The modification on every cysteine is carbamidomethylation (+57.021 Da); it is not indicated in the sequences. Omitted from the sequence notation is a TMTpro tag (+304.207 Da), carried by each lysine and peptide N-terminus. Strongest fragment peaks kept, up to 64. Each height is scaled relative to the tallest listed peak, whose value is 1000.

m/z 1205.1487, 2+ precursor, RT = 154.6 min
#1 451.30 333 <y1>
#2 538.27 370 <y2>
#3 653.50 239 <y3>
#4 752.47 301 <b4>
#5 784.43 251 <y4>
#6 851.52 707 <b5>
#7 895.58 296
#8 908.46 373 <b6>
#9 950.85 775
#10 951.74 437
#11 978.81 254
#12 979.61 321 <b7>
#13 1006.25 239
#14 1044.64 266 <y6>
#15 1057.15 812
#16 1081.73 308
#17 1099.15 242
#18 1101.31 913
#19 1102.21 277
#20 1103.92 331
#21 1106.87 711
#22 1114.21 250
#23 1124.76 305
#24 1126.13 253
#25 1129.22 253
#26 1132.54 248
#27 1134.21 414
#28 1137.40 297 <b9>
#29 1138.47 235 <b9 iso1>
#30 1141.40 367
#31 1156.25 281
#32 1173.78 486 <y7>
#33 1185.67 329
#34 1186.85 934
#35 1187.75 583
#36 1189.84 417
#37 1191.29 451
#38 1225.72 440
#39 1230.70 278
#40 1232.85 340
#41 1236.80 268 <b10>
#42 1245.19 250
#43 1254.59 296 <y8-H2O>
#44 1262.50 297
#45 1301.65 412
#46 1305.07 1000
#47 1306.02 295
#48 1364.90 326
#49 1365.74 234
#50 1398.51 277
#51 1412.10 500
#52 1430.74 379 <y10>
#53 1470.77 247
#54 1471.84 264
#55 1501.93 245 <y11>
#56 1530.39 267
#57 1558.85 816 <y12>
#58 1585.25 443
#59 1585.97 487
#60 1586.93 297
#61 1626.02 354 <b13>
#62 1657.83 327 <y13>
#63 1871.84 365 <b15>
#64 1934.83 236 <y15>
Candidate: AVNYVGAGTVEFIMDSK (confident)
Molecular formula: C96[13C]14H175N21[15N]4O32S; Calculated mass: 2408.2907 Da; Error: -3.2 ppm; Share of listed intensity explained: 30%; Cleavages seen: 12 of 16; Protein match: Methylcrotonoyl-CoA carboxylase subunit alpha, mitochondrial (MCCC1, Q96RQ3); Taxon: Homo sapiens

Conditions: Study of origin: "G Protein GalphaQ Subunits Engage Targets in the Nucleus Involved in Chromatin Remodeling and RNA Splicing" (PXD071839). Organism of origin: Homo sapiens. Digestion enzyme: trypsin. Spectra were acquired by CID fragmentation; the instrument was Orbitrap Fusion. Fragment tolerance: 0.5 m/z.